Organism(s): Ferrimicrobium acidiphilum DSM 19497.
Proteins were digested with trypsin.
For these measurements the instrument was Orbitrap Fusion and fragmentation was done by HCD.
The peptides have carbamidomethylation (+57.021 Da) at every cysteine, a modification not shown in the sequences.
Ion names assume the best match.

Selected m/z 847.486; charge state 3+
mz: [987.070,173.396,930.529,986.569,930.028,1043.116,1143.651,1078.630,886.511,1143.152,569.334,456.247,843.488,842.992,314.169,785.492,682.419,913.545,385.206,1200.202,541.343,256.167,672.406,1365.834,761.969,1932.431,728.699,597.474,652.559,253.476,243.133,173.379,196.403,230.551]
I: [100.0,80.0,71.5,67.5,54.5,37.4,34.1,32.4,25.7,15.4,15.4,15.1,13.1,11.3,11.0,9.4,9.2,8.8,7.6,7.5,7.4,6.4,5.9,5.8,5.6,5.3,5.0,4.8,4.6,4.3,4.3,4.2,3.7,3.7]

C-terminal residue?
The residue is arginine (R).

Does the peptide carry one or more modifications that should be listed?
The answer is no.

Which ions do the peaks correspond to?
672.41 y6; 785.49 y7; 913.55 y8; 842.99 y14++; 886.51 y15++; 930.03 y16++; 986.57 y17++; 1043.12 y18++; 1078.63 y19++; 1143.15 y20++; 256.17 b3; 385.21 b4; 456.25 b5; 569.33 b6; 682.42 b7; 243.13 internal LE; 843.49 y14++ isotope; 930.53 y16++ isotope; 987.07 y17++ isotope; 1143.65 y20++ isotope

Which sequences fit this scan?
AALEAILSSYRPELIQLAVLVDR
Match confidence: almost certain, 99%
Next best: none found

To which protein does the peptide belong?
Bifunctional protein PyrR (pyrR, A0A0D8FSU6), residues 118 to 140.